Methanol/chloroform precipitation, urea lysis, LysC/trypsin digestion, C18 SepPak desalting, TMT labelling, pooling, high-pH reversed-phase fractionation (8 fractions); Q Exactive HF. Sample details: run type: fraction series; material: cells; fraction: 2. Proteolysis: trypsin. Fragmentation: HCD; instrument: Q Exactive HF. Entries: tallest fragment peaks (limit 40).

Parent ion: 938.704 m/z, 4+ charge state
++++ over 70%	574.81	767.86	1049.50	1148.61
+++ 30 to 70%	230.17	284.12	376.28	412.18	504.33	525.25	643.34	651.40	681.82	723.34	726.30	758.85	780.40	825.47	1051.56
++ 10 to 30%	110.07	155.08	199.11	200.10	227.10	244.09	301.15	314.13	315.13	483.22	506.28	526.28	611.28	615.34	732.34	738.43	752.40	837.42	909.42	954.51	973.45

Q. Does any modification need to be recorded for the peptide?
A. Yes, the peptide is modified: a TMT 6/10/11-plex tag on the N-terminus and a TMT 6/10/11-plex tag on K31.

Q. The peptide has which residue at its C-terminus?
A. K = lysine.

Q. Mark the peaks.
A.
376.28: y1 +K(+229.16)
504.33: y2 +Q
651.40: y3 +F
738.43: y4 +S
825.47: y5 +S
954.51: y6 +E
1051.56: y7 +P
526.28: y7++
1148.61: y8 +P
574.81: y8++
506.28: b2 +(+229.16)-EF
643.34: b3 +H
780.40: b4 +H
837.42: b5 +G
1049.50: b7 +PD
525.25: b7++
681.82: b10++ +PTD
732.34: b11++ +T
767.86: b12++ +A
909.42: b15++ +PGE
973.45: b16++ +Q
723.34: b11-H2O++
758.85: b12-H2O++
615.34: a3
752.40: a4
155.08: internal GP
199.11: internal PT
200.10: internal QA
227.10: internal PE
244.09: internal QD
284.12: internal PGE
314.13: internal DPT
315.13: internal GEQ
412.18: internal PGEQ
483.22: internal PGEQA
611.28: internal PGEQAQ
110.07: immonium H
230.17: whole tag

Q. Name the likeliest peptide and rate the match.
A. (+229.16)-EFHHGPDPTDTAPGEQAQDVASSPPESSFQK(+229.16) - 99%